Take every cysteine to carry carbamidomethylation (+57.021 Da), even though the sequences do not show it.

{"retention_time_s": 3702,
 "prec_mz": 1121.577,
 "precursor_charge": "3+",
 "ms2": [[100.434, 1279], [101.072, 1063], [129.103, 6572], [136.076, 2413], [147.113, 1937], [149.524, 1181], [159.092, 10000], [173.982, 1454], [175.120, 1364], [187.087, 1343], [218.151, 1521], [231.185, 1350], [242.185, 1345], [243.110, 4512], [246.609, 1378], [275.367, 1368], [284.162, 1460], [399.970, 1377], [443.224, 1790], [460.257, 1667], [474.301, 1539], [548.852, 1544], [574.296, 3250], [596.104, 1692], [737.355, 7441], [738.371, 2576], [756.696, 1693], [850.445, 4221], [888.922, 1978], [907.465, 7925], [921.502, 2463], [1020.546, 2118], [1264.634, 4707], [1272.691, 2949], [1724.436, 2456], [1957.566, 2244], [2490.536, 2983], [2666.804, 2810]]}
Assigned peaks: 147.113 y1 | 218.151 y2 | 460.257 y4 | 574.296 y5 | 737.355 y6 | 850.445 y7 | 907.465 y8 | 1020.546 y9 | 1264.634 y11 | 242.185 b2 | 129.103 y1-H2O | 443.224 y4-NH3 | 284.162 b5-H2O 2+ | 243.110 QN internal | 101.072 imm(Q) | 136.076 imm(Y) | 159.092 imm(W)
Suggested sequence: IKNTQNLSSTLAWNQQSAIDELGIYNQNAK, 90%
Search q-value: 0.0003; Observed mass: 3361.709 Da; Order not shown by the fragments: I1-K2, N3-I19, D20-E21, Q27-N28

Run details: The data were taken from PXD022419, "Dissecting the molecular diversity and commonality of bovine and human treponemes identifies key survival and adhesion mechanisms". Comparative genomics of bovine digital dermatitis treponemes, human treponemes and a bovine gastrointestinal treponeme, supported by shotgun proteomics of the sequenced strains grown in routine culture. Proteomes were used to confirm expression of genes unique to bovine strains, such as the phosphate utilisation cluster and the mannuronic acid sugar pathway. Sample conditions: material: cell pellet. Cleavage enzyme: trypsin. The instrument in this experiment was Q Exactive.